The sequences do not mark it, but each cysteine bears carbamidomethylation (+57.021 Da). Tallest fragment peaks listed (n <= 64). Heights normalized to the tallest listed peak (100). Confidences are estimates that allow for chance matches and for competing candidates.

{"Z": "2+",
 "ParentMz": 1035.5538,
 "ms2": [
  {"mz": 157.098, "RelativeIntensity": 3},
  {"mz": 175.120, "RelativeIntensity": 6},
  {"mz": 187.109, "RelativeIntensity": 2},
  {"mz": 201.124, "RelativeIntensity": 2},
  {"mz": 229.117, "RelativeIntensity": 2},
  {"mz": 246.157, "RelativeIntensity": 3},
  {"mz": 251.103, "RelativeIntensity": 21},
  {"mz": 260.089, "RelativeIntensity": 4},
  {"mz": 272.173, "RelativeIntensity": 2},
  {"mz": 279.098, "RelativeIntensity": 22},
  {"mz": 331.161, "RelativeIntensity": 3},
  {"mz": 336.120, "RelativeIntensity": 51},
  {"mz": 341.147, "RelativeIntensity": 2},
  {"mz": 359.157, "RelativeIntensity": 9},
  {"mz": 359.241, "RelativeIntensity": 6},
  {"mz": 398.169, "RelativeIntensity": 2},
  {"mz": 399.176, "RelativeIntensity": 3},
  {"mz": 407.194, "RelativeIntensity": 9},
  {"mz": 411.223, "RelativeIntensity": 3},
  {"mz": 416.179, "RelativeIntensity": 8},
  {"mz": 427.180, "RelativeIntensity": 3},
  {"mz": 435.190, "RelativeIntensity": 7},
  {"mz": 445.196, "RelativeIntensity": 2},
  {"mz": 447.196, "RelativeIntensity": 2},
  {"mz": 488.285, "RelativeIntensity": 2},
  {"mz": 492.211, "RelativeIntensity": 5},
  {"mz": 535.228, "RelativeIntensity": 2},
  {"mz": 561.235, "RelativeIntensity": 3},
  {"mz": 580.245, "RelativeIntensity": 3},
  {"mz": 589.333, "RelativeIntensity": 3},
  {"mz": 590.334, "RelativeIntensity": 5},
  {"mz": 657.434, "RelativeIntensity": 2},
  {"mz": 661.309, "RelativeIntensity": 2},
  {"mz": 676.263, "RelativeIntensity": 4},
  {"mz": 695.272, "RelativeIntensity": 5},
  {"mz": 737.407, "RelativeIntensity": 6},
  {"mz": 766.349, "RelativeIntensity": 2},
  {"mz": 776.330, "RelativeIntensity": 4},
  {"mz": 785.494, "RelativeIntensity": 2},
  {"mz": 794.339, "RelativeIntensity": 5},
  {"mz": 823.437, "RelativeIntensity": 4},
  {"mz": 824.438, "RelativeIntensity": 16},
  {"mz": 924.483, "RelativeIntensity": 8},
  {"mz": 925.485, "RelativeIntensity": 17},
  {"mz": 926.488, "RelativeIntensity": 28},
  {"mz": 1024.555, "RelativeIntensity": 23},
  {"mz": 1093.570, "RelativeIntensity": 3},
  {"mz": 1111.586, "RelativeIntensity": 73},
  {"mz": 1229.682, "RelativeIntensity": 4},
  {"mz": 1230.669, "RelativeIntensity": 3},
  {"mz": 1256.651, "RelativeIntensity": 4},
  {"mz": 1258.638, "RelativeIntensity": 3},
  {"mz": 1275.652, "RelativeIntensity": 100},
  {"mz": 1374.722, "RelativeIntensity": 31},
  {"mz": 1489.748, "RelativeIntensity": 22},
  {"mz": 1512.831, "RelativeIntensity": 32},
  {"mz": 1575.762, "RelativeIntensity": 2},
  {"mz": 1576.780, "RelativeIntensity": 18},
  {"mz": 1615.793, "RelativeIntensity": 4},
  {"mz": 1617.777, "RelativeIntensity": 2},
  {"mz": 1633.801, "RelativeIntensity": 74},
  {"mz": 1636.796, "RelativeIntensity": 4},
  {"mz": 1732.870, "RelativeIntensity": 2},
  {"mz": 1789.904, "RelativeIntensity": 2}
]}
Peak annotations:
657.43 y6
785.49 y7 +Q
1229.68 y11
1512.83 y14 +PSV
229.12 b2 +ID
411.22 b4-18
201.12 a2
Likeliest peptide: IDVTEPSVDETVQIINGLK (prob. 75%) or PLEATLAELQRICDTLAR (prob. 5%)
The evidence is split between these peptides.

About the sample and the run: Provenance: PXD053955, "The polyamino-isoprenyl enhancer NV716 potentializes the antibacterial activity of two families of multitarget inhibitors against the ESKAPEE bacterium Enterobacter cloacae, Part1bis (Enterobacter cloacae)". Organism(s): Enterobacter cloacae. The sample: strain: ATCC 23355; material: cell lysate; extract: streptavidin enrichment of click-labelled proteins. Enzyme used for proteolysis: trypsin. Measured on Q Exactive Plus. These are deconvoluted peaks, so an ion of higher charge, the precursor included, can appear at its 1+ m/z.